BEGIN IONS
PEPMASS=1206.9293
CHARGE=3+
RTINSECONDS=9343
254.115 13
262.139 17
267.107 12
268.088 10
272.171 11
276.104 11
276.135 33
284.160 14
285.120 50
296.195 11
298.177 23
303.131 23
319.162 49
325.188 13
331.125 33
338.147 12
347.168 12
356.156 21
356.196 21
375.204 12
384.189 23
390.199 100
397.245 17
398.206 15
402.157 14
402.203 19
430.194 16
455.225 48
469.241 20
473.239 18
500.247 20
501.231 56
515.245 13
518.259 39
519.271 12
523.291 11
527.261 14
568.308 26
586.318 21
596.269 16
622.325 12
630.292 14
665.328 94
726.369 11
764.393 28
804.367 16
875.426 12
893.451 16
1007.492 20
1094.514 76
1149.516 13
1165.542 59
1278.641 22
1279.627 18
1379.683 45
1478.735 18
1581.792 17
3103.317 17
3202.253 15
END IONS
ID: GSGTVALSASGAC(cam)SLSSSGSTTLTVTLASDQVFQAGDK, probability 90%
PTMs: carbamidomethylation on C13
Calculated monoisotopic mass: 3617.7367 Da
Mass error: +8.1 ppm
Share of listed intensity explained: 69%
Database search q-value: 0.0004
Fragment matches:
y2+ 262.139
int. FQ 276.135
b4-H2O+ 285.120
b4+ 303.131
y3+ 319.162
int. SDQ 331.125
int. QVF 375.204
b5-H2O+ 384.189
y4+ 390.199
b5+ 402.203
int. SDQV 430.194
b6-H2O+ 455.225
b6+ 473.239
y5-H2O+ 500.247
y5-NH3+ 501.231
y5+ 518.259
b7-H2O+ 568.308
b7+ 586.318
y6+ 665.328
b9-H2O+ 726.369
y7+ 764.393
y8-NH3+ 875.426
y9+ 1007.492
y10+ 1094.514
y11+ 1165.542
y12+ 1278.641
y13+ 1379.683
y14+ 1478.735

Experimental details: The sample comes from Chlamydomonas reinhardtii. Experimental condition: strain: M32; genotype: wild type; material: isolated cilia. Proteolysis was carried out with trypsin. Data were collected with HCD fragmentation on Q Exactive HF.